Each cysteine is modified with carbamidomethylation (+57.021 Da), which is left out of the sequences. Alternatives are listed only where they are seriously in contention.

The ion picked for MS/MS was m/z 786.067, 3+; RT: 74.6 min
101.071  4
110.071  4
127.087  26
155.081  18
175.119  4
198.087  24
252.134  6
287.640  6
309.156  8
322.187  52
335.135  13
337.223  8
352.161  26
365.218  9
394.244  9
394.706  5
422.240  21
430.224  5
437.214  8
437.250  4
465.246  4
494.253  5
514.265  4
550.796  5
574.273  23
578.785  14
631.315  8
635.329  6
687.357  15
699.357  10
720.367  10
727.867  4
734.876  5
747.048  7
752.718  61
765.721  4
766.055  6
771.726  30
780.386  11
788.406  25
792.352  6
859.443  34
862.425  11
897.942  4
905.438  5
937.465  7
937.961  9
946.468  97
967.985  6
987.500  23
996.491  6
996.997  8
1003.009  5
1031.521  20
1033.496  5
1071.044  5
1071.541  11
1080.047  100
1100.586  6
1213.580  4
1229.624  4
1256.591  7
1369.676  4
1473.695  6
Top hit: [Carbamyl]-GPPGLPAHLDEELQATLHDFR [0.99]
Mods: carbamylation on the N-terminus
Neutral mass: 2355.179 Da
Order not shown by the fragments: H8-L9, D10-E11
Assignments:
- 175.119: y_1
- 322.187: y_2
- 437.214: y_3
- 574.273: y_4
- 287.640: y_4²⁺
- 687.357: y_5
- 788.406: y_6
- 394.706: y_6²⁺
- 859.443: y_7
- 430.224: y_7²⁺
- 987.500: y_8
- 494.253: y_8²⁺
- 1100.586: y_9
- 550.796: y_9²⁺
- 1229.624: y_10
- 1473.695: y_12
- 862.425: y_14²⁺
- 897.942: y_15²⁺
- 946.468: y_16²⁺
- 1003.009: y_17²⁺
- 1031.521: y_18²⁺
- 1080.047: y_19²⁺
- 720.367: y_19³⁺
- 752.718: y_20³⁺
- 198.087: b_2
- 352.161: b_4
- 465.246: b_5
- 1256.591: b_12
- 1369.676: b_13
- 937.465: y_16-H2O²⁺
- 937.961: y_16-NH3²⁺
- 1071.044: y_19-H2O²⁺
- 1071.541: y_19-NH3²⁺
- 437.250: a_5
- 780.386: parent-NH3³⁺
- 127.087: int(PG-CO)
- 155.081: int(PG)
- 252.134: int(PPG)
- 365.218: int(PPGL)
- 101.071: imm(Q)
- 110.071: imm(H)

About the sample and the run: The sample under study is from Homo sapiens. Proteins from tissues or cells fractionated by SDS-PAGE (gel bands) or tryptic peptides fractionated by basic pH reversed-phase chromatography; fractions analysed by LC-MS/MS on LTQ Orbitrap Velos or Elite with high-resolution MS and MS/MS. Recorded for this sample: clinical group: histologically normal; time: adult; material: lung; extract: basic reversed-phase peptide fractionation; method: basic reversed-phase fractionation, LTQ Orbitrap Velos; fraction: 23. Proteins were proteolysed with trypsin. The fragments were produced by HCD.